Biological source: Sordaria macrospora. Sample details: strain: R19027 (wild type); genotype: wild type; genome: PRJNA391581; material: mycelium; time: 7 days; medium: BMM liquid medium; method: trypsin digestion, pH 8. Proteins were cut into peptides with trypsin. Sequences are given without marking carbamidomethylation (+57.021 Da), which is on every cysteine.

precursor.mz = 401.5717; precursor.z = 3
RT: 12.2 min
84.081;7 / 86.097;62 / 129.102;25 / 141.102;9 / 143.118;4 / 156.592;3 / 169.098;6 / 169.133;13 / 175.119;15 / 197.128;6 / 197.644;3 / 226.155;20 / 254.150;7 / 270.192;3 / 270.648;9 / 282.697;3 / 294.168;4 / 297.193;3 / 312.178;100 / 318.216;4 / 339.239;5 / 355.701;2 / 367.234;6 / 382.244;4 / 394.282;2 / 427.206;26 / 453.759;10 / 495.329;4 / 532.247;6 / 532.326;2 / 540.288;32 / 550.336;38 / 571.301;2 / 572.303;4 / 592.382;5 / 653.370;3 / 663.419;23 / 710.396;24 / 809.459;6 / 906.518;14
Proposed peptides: {"APKPVGIIDHR": "99%"}
Theoretical neutral mass: 1201.6931 Da | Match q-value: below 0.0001 | Protein's organism: Sordaria macrospora | Observed mass: 1201.693 Da | Residues whose order the peaks leave open: A1-P2
Interpreted peaks:
| m/z | ion |
|---|---|
| 312.178 | y_2 |
| 86.097 | immonium L/I |
| 550.336 | b_6 |
| 540.288 | y_4 |
| 427.206 | y_3 |
| 710.396 | y_6 |
| 663.419 | b_7 |
| 226.155 | int PK |
| 175.119 | y_1 |
| 906.518 | y_8 |
| 169.133 | int PV-CO |
| 453.759 | y_8(2+) |
| 141.102 | a_2 |
| 270.648 | y_4(2+) |
| 84.081 | immonium K-NH3 |
| 254.150 | int PVG |
| 809.459 | y_7 |
| 367.234 | int PVGI |
| 169.098 | b_2 |
| 197.128 | int PV |
| 592.382 | int PKPVGI |
| 382.244 | int KPVG |
| 294.168 | y_2-H2O |
| 297.193 | b_3 |
| 156.592 | y_2(2+) |
| 653.370 | y_5 |
| 532.326 | b_6-H2O |
| 355.701 | y_6(2+) |